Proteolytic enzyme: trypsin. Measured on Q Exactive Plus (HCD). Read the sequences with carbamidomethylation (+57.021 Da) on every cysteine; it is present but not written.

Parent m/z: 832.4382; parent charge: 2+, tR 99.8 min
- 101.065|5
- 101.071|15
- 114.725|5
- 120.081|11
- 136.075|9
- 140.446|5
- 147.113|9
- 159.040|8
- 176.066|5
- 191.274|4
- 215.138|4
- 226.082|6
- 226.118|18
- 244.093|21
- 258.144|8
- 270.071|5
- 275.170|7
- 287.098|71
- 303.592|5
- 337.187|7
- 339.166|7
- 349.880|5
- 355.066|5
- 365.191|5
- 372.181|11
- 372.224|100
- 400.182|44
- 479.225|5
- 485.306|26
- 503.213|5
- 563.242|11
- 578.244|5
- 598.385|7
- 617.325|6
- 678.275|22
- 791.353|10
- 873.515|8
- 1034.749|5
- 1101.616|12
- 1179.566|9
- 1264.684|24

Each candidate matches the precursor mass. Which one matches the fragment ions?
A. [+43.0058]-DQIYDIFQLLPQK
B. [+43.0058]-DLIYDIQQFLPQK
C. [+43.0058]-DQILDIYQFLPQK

Candidate A. The matched b and y ions number 15 for A, 6 for B and 9 for C.

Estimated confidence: probable
Fragment annotation: [(101.071, "imm(Q)"), (120.081, "imm(F)"), (136.075, "imm(Y)"), (147.113, "y1"), (159.040, "b1"), (226.118, "PQ internal"), (258.144, "y2-NH3"), (270.071, "b2-NH3"), (275.170, "y2"), (287.098, "b2"), (372.181, "a3"), (372.224, "y3"), (400.182, "b3"), (485.306, "y4"), (563.242, "b4"), (598.385, "y5"), (678.275, "b5"), (791.353, "b6"), (873.515, "y7"), (1101.616, "y9"), (1179.566, "b9"), (1264.684, "y10")]